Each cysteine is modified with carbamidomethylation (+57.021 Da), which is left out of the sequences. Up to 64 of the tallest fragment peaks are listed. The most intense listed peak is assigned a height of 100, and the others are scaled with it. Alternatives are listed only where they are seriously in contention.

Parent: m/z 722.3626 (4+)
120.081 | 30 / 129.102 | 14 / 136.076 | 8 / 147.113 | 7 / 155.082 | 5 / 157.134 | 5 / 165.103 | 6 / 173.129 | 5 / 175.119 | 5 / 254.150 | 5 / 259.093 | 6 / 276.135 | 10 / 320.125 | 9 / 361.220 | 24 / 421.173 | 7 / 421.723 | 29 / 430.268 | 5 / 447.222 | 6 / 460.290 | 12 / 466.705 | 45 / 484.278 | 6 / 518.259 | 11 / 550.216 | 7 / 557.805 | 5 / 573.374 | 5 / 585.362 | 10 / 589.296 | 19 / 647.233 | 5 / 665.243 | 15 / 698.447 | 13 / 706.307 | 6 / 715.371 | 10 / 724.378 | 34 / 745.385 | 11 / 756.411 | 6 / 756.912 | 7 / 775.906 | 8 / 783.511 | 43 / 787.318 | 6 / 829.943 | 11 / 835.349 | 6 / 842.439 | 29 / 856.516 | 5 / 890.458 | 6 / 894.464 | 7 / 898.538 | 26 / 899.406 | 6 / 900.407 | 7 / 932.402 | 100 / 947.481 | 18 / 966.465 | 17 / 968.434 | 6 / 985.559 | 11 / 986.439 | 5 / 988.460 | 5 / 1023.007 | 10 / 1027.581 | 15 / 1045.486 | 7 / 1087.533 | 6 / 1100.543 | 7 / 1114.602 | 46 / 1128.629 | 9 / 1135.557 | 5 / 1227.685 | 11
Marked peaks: 120.08 is immonium F, 129.10 is y1-H2O+, 147.11 is y1+, 254.15 is PGV internal, 421.72 is y9++, 447.22 is y4+, 518.26 is y5+, 589.30 is y6+, 745.39 is y8+, 756.41 is y15++, 756.91 is y15++ 13C, 829.94 is y16++, 842.44 is y9+, 894.46 is y17++, 899.41 is b10+, 966.47 is b19++, 968.43 is b11-H2O+, 986.44 is b11+, 1023.01 is b20++
Best candidate: MSHISTGGGASLEFLEGKELPGVAAANDK
Match probability: 0.90
Modified residues: none | Precursor error: -0.6 ppm | Bond coverage: 12 of 28 | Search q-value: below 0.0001 | Observed mass: 2885.421 Da | Order not shown by the fragments: M1-A10, L15-E19, G22-V23, A26-D28

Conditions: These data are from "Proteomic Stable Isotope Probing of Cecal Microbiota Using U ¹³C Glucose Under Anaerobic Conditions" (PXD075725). Conditions of this sample: organism: mouse cecal microbiota; treatment: 100% U-13C glucose labelling; medium: deoxygenated M9 medium with 0.3 g/L sodium thioglycolate; setting: anaerobic incubation. Protease for the digest: trypsin. The instrument in this experiment was Orbitrap Fusion Lumos; ions were fragmented by HCD.